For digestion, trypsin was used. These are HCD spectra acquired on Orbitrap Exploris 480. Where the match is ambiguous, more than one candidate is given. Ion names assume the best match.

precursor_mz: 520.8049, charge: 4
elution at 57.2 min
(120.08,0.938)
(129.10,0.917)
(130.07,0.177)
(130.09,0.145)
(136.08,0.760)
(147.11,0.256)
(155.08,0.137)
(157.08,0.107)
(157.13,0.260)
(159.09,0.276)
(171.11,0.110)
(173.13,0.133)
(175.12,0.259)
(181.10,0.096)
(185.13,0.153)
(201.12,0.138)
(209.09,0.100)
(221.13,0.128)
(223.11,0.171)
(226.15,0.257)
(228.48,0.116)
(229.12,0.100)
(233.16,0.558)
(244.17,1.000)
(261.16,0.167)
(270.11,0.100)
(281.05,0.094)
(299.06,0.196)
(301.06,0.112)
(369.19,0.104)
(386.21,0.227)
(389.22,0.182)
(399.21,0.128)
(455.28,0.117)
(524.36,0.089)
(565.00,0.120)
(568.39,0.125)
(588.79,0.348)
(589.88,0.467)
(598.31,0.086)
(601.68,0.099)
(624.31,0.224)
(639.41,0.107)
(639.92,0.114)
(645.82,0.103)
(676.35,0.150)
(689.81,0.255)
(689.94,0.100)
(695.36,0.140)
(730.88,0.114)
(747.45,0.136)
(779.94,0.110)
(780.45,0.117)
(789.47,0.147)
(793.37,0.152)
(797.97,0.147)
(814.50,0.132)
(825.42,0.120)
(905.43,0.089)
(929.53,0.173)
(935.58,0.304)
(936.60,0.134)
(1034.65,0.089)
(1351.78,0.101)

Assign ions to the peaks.
147.11 = y1 +K, 244.17 = y2 +P, 568.39 = y5 +PVK, 524.36 = y9^2, 589.88 = y10^2 +M, 639.41 = y11^2 +V, 747.45 = y13^2 +DT, 797.97 = y14^2 +T, 261.16 = b2 +FI, 389.22 = b3 +Q, 129.10 = y1-18, 130.09 = y1-17, 226.15 = y2-18, 233.16 = a2, 120.08 = imm. F, 639.92 = y11^2 iso1

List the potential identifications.
#1 FIQPTDTVMIRPLPVKPK, 0.99

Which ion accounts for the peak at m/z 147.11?
You are looking at y1 at m/z 147.11, which corresponds to the last residue (K), charge 1+.

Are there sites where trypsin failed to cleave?
No.

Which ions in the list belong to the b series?
b2 and b3.

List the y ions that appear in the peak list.
y1, y2, y5, y9, y10, y11, y13 and y14.